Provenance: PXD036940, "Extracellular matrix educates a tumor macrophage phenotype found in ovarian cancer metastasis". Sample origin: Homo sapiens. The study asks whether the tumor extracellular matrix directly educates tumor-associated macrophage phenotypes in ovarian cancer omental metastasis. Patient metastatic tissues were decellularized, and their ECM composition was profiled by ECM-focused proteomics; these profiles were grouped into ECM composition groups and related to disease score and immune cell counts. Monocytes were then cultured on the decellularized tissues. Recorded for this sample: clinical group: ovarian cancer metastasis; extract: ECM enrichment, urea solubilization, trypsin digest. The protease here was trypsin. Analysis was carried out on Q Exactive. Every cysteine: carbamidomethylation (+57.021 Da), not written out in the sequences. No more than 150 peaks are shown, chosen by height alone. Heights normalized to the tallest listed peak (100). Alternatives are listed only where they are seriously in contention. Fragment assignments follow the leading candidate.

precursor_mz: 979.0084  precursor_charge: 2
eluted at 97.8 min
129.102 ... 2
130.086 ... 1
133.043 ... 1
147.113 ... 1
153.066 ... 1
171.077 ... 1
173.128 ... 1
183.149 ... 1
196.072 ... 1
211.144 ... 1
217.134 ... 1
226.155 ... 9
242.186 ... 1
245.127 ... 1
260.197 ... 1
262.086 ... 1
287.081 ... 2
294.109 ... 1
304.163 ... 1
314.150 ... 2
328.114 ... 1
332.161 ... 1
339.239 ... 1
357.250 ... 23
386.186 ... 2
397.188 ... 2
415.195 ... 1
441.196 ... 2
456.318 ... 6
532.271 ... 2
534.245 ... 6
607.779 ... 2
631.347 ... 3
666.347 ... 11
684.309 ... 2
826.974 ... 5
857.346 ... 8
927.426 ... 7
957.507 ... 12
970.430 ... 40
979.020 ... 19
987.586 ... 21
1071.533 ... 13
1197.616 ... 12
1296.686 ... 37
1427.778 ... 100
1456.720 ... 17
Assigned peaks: 147.113 is y1 | 260.197 is y2 | 357.250 is y3 | 456.318 is y4 | 987.586 is y9 | 1427.778 is y13 | 826.974 is y15^2 | 857.346 is b7 | 970.430 is b8 | 534.245 is b9^2 | 607.779 is b10^2 | 129.102 is y1-H2O | 130.086 is y1-NH3 | 242.186 is y2-H2O | 339.239 is y3-H2O | 287.081 is b2-H2O | 183.149 is int LP-CO | 211.144 is int LP | 217.134 is int PF-CO | 226.155 is int PK | 245.127 is int PF | 314.150 is int PFS-H2O | 328.114 is int PDD | 332.161 is int PFS | 386.186 is int CPK | 441.196 is int PDDL | 631.347 is int PFSTVV | 666.347 is int PKPDDL | 133.043 is immonium C(cam)
Top hit: [+43.0058]-TCPKPDDLPFSTVVPLK
Estimated probability: 90%
Other possibilities: none
Monoisotopic mass: 1956.0026 Da
Precursor error: -0.2 ppm
Bonds covered: 10 of 16
Protein: Beta-2-glycoprotein 1 (APOH, P02749)
Position in protein: 22-38
Protein's organism: Homo sapiens
Measured neutral mass: 1956.002 Da
Order not fixed by the main ion series: T1-C2, P3-K4, P5-D7, S11-V13